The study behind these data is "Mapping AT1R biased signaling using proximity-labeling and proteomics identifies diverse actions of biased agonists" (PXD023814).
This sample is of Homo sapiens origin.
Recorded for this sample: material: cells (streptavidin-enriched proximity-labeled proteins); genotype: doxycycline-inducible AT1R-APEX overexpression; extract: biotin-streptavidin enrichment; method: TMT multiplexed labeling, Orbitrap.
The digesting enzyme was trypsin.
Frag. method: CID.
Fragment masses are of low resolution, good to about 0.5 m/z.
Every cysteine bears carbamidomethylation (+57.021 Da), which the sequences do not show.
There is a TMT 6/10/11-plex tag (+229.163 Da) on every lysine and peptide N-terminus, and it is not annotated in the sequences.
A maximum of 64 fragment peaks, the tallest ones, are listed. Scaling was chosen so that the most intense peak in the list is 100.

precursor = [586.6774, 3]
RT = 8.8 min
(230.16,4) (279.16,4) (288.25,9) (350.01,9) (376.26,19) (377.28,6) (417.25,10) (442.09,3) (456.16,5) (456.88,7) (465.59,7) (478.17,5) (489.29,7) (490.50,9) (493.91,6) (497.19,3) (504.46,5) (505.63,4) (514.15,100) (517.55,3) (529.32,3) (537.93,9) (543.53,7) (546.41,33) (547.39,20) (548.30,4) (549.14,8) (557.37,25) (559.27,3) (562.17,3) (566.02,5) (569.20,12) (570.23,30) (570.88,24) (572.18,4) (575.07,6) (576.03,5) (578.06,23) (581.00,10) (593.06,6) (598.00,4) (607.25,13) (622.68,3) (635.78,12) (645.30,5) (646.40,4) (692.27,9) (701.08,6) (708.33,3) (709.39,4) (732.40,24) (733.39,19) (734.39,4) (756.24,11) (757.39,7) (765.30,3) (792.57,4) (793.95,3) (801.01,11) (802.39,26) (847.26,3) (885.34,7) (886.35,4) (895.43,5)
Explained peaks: 376.26: y1 | 546.41: y3 | 645.30: y4 | 732.40: y5 | 514.15: b7^2+ | 557.37: b8^2+ | 607.25: b9^2+ | 635.78: b10^2+ | 692.27: b11^2+ | 581.00: precursor-H2O^3+ | 377.28: y1 13C
Possible identities: {"REPLGEDSVGLK": 0.99}
Matched intensity: 39%
Backbone bonds with an ion: 5 of 11
From protein: Neurogenic locus notch homolog protein 1 (NOTCH1, P46531)
Residues: 1784-1795
Taxon: Homo sapiens